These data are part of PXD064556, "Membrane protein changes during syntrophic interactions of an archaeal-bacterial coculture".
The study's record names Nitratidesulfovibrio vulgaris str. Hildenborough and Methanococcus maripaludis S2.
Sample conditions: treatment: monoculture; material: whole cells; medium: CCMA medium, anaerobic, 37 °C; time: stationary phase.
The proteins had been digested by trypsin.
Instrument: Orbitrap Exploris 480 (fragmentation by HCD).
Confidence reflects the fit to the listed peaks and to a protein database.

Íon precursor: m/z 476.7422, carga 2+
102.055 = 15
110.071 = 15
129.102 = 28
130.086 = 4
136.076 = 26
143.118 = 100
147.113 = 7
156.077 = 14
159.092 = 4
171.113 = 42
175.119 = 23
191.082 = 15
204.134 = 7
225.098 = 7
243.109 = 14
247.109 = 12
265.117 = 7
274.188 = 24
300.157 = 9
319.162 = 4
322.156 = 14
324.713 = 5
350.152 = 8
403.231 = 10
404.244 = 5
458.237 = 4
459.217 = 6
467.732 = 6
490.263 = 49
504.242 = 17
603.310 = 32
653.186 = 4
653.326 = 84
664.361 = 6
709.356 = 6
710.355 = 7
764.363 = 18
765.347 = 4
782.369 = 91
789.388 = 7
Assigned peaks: [(102.055, "immonium E"), (136.076, "immonium Y"), (143.118, "a2"), (171.113, "b2"), (175.119, "y1"), (274.188, "y2"), (300.157, "b3"), (403.231, "y3"), (467.732, "precursor-H2O++"), (490.263, "y4"), (653.326, "y5"), (764.363, "y6-H2O"), (765.347, "y6-NH3"), (782.369, "y6")]
Likeliest peptide: GLEYSEVR, probability 99%
Modifications: none | Calculated monoisotopic mass: 951.4662 Da | Precursor error: +3.9 ppm | Matched intensity: 66% | Backbone bonds with an ion: 6 of 7 | From protein: Anaerobic Ribonucleoside-triphosphate reductase (nrdD, Q6M0P2) | Position in protein: 312-319 | Measured neutral mass: 951.470 Da | Order taken from the database: G1-L2